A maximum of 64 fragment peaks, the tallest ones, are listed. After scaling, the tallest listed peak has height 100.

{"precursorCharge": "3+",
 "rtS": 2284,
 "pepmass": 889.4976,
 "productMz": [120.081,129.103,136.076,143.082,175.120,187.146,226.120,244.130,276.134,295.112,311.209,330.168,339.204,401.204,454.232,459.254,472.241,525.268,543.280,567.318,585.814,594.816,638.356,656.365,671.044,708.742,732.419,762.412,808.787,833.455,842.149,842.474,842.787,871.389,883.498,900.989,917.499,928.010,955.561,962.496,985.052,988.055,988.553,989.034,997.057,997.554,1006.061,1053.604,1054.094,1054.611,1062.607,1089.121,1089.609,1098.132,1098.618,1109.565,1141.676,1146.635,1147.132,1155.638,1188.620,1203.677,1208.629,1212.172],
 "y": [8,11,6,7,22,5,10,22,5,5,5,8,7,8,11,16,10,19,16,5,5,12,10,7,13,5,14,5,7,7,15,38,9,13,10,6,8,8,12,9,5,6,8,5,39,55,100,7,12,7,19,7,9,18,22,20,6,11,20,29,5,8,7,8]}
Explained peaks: y1 +R = 175.12, y9 = 917.50, y9²⁺ = 459.25, y11 +RD = 1188.62, y11²⁺ = 594.82, y17²⁺ = 900.99, y19²⁺ +PL = 1006.06, y20²⁺ +L = 1062.61, y21²⁺ +A = 1098.13, y22²⁺ +D = 1155.64, y23²⁺ +L = 1212.17, b2 +AA = 143.08, b3 +T = 244.13, b5 +LD = 472.24, b6 +A = 543.28, b7 +L = 656.37, y8-H2O = 842.47, y11-H2O²⁺ = 585.81, y19-H2O²⁺ = 997.06, y19-NH3²⁺ = 997.55, y20-H2O²⁺ = 1053.60, y20-NH3²⁺ = 1054.09, y21-H2O²⁺ = 1089.12, y21-NH3²⁺ = 1089.61, y22-H2O²⁺ = 1146.64, y22-NH3²⁺ = 1147.13, y23-NH3²⁺ = 1203.68, b3-H2O = 226.12, b4-H2O = 339.20, b5-H2O = 454.23, b6-H2O = 525.27, b7-H2O = 638.36, prec-H2O³⁺ = 883.50, int. TLD = 330.17, int. ATLD = 401.20
Candidate sequences:
* AATLDALPLGITLLDRDGSAIGSNRR | 0.90
Mods: none
Formula: C113H196N36O38
Calculated monoisotopic mass: 2665.4511 Da
Intensity explained: 70%
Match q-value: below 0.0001
From protein: diguanylate cyclase (DVU_3180, Q726B9)
Residues: 438-463
Species: Nitratidesulfovibrio vulgaris
Measured neutral mass: 2665.471 Da
Residues the ladder does not order: P8-L9, G10-D15, R16-D17, G18-R25

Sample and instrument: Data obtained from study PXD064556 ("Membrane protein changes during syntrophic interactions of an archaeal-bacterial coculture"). Organisms in this study: Nitratidesulfovibrio vulgaris str. Hildenborough and Methanococcus maripaludis S2. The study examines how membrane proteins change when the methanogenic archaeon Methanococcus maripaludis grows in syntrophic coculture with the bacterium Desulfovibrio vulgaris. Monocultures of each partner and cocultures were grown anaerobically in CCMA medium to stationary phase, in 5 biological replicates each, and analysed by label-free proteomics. Sample conditions: material: whole cells; medium: CCMA medium, anaerobic, 37 °C; time: stationary phase. Protease used: trypsin. Instrument = Orbitrap Exploris 480; fragmentation = HCD.